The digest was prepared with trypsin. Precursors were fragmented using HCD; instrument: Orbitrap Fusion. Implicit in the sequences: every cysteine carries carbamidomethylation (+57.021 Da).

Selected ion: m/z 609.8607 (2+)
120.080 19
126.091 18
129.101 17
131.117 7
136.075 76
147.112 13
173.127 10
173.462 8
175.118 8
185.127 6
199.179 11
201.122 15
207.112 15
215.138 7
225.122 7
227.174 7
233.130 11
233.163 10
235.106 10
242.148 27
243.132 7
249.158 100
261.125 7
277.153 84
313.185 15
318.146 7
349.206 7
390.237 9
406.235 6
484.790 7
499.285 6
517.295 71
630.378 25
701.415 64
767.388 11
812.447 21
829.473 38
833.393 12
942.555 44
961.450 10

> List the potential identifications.
YLLQALPATTK, 99%

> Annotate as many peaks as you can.
129.10 y1-H2O, 136.08 imm Y, 147.11 y1, 185.13 int. AL, 199.18 int. LL-CO, 227.17 int. LL, 242.15 int. LQ, 249.16 a2, 277.15 b2, 313.19 int. LQA, 349.21 y3, 390.24 b3, 406.24 y8-H2O^2+, 499.29 y5-H2O, 517.30 y5, 630.38 y6, 701.42 y7, 812.45 y8-NH3, 829.47 y8, 942.56 y9

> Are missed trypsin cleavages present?
No site was missed.